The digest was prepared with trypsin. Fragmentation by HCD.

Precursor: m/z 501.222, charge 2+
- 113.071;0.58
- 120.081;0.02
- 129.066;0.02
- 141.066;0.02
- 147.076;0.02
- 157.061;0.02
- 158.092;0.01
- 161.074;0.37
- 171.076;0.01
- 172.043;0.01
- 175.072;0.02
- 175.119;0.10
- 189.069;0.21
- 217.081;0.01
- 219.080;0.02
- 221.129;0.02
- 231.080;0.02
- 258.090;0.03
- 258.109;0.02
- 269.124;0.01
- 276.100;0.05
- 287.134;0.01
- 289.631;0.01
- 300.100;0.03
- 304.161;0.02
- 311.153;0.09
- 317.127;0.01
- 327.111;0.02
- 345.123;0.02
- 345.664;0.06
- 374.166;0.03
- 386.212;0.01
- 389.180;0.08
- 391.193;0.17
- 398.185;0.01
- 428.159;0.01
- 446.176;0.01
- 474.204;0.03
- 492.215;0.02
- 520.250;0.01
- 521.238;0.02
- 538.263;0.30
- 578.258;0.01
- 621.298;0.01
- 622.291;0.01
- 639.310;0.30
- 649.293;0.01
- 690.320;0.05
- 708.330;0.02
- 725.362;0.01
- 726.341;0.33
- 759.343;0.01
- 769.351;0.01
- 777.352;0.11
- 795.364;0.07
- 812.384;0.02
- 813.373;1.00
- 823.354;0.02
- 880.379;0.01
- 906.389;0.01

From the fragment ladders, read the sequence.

The 2+ precursor at m/z 501.222 corresponds to a neutral mass of 1000.429 Da.

Reading the y ions from the C-terminus, with water plus a proton (19.018) as the start:
y1 175.119: +156.101 = R
y2 304.161: +129.042 = a gap consistent with E
y3 391.193: +87.032 = S
y4 538.263: +147.070 = F
y5 639.310: +101.047 = T
y6 726.341: +87.031 = S
y7 813.373: +87.032 = S
Step from the final y ion to the whole peptide (MH+): 188.06 = a gap that fits G + M, or S + T (order open)

b series, read from the N-terminus, starting from a proton (1.007):
b2 189.069: +188.062 = a gap that fits G + M, or S + T (order open)
b3 276.100: +87.031 = S

From these steps alone: [188.062 Da]SSTFS[129.042 Da]R.

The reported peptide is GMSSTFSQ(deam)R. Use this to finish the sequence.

188.062: GM, 188.062 by calculation
129.042: Q(deam), 129.043 by calculation
Its calculated mass is 1000.428 Da, and the precursor gives 1000.429.

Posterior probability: 0.99
Annotation: immonium F at 120.08 | internal SS-CO at 147.08 | internal SS-H2O at 157.06 | y1-NH3+ at 158.09 | a2+ at 161.07 | internal SS at 175.07 | y1+ at 175.12 | b2+ at 189.07 | internal SQ(deam) at 217.08 | internal MS at 219.08 | b3-H2O+ at 258.09 | b3+ at 276.10 | y2-NH3+ at 287.13 | y2+ at 304.16 | y5-H2O++ at 311.15 | b4-H2O+ at 345.12 | y3-NH3+ at 374.17 | y3+ at 391.19 | y7-H2O++ at 398.19 | prec-H2O++ at 492.22 | y4-H2O+ at 520.25 | y4-NH3+ at 521.24 | y4+ at 538.26 | y5-H2O+ at 621.30 | y5+ at 639.31 | y6-H2O+ at 708.33 | y6+ at 726.34 | y7-H2O+ at 795.36 | y7+ at 813.37